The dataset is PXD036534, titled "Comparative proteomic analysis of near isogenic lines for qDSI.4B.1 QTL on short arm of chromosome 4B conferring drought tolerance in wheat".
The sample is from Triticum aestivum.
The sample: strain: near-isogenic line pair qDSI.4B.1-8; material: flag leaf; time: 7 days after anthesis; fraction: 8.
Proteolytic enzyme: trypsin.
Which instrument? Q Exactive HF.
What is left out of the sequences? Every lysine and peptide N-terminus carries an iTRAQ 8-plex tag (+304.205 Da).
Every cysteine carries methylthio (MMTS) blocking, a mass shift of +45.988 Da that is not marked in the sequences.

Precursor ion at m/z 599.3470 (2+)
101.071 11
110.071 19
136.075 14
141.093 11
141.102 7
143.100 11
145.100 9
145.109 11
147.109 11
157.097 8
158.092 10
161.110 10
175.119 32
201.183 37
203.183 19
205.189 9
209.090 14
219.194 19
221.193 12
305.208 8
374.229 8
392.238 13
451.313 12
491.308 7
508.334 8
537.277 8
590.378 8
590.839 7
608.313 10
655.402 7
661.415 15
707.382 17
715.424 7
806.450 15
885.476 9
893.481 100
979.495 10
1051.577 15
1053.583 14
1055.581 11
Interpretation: SVVAFQSR
Confidence in the match: high, 99%
Modifications: only the fixed ones
Theoretical neutral mass: 1196.6820 Da
Explained intensity: 24%
Backbone bonds with an ion: 5 of 7
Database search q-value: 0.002
Specificity: one end was not made by the enzyme
Ion assignments:
101.07,Imm-Q
158.09,y1-NH3
175.12,y1
491.31,b2
537.28,y4
590.38,b3
590.84,precursor-NH3(2+)
608.31,y5
661.42,b4
707.38,y6
806.45,y7